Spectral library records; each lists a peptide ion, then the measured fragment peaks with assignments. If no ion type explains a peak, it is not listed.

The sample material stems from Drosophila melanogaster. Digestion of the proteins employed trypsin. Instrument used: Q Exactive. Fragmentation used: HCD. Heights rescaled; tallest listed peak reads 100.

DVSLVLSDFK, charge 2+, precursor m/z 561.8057
ion at 120.08, 7.4 Imm-F
ion at 129.10, 8.2 y1-H2O
ion at 130.09, 3.0 y1-NH3
ion at 147.11, 8.4 y1
ion at 173.13, 16.3 internal SL-CO
ion at 185.16, 4.8 internal LV-CO
ion at 187.11, 100.0 a2
ion at 201.12, 15.6 internal SL
ion at 213.16, 5.4 internal LV
ion at 215.10, 27.0 b2
ion at 276.17, 2.4 y2-H2O
ion at 282.18, 2.3 internal VSL-H2O
ion at 284.12, 20.0 b3-H2O
ion at 294.18, 28.0 y2
ion at 298.14, 2.2 internal LSD-H2O
ion at 300.19, 13.7 internal VSL
ion at 302.13, 10.8 b3
ion at 316.15, 5.6 internal LSD
ion at 350.13, 1.6 internal SDF
ion at 397.21, 8.6 b4-H2O
ion at 409.21, 7.6 y3
ion at 413.28, 2.2 internal SLVL
ion at 415.22, 6.1 b4
ion at 478.23, 2.4 y4-H2O
ion at 496.24, 17.7 y4
ion at 591.31, 2.4 y5-H2O
ion at 609.32, 22.6 y5
ion at 708.39, 23.1 y6
ion at 821.48, 6.9 y7
ion at 890.50, 1.7 y8-H2O
ion at 908.51, 25.0 y8
Certainty: 0.99

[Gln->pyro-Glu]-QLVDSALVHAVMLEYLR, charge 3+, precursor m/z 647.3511
ion at 104.05, 11.2 Imm-M
ion at 110.07, 60.3 Imm-H
ion at 136.08, 13.2 Imm-Y
ion at 175.12, 30.4 y1
ion at 185.06, 15.0 internal DS-H2O
ion at 187.11, 11.7 internal VD-CO
ion at 197.13, 37.7 a2
ion at 203.07, 17.2 internal DS
ion at 209.10, 27.4 internal HA
ion at 215.10, 29.5 internal VD
ion at 225.12, 14.8 b2
ion at 237.13, 19.9 internal VH
ion at 256.09, 26.7 internal DSA-H2O
ion at 272.16, 17.5 internal SAL
ion at 274.10, 32.1 internal DSA
ion at 296.20, 17.2 a3
ion at 308.17, 22.0 internal VHA
ion at 324.19, 21.7 b3
ion at 350.22, 10.2 internal LVH
ion at 387.19, 26.4 internal DSAL
ion at 439.22, 14.6 b4
ion at 451.27, 30.2 y3
ion at 566.30, 76.7 y9 2+
ion at 580.31, 35.2 y4
ion at 693.39, 34.9 y5
ion at 751.42, 15.1 y13 2+
ion at 808.93, 25.9 y14 2+
ion at 809.43, 32.6 y14 2+ M+1
ion at 824.43, 63.5 y6
ion at 923.50, 64.0 y7
ion at 994.54, 100.0 y8
ion at 1017.53, 9.9 b10
ion at 1131.60, 81.2 y9
ion at 1230.67, 22.6 y10
Certainty: 0.99

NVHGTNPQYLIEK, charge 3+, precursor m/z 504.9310
ion at 102.06, 30.5 Imm-E
ion at 110.07, 76.2 Imm-H
ion at 129.10, 55.1 y1-H2O
ion at 130.09, 39.3 y1-NH3
ion at 136.08, 63.2 Imm-Y
ion at 147.11, 50.4 y1
ion at 186.12, 19.8 a2
ion at 195.09, 18.3 internal HG
ion at 215.14, 100.0 internal IE-CO
ion at 226.12, 57.8 internal PQ
ion at 243.13, 47.3 internal IE
ion at 258.14, 52.1 y2-H2O
ion at 276.16, 49.5 y2
ion at 333.17, 26.3 b3-H2O
ion at 351.18, 32.2 b3
ion at 389.18, 19.0 internal PQY
ion at 389.24, 39.4 y3
ion at 410.18, 27.6 internal HGTN
ion at 437.24, 21.2 y7-NH3 2+
ion at 445.75, 31.5 y7 2+
ion at 491.24, 32.3 b5-H2O
ion at 502.33, 28.0 y4
ion at 509.25, 19.5 b5
ion at 605.28, 23.6 b6-H2O
ion at 606.26, 38.6 b6-NH3
ion at 623.29, 68.2 b6
ion at 665.39, 58.6 y5
ion at 776.42, 26.7 y6-NH3
Certainty: 0.99

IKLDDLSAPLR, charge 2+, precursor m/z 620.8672
ion at 175.12, 16.3 y1
ion at 183.15, 10.4 internal PL-CO
ion at 211.14, 5.4 internal PL
ion at 242.19, 22.8 b2
ion at 355.27, 8.5 b3
ion at 368.23, 15.7 y3-NH3
ion at 385.26, 9.4 y3
ion at 456.29, 6.9 y4
ion at 543.33, 21.1 y5
ion at 564.32, 28.7 y10 2+
ion at 656.41, 33.3 y6
ion at 771.44, 31.9 y7
ion at 886.46, 49.3 y8
ion at 999.55, 100.0 y9
Certainty: 0.99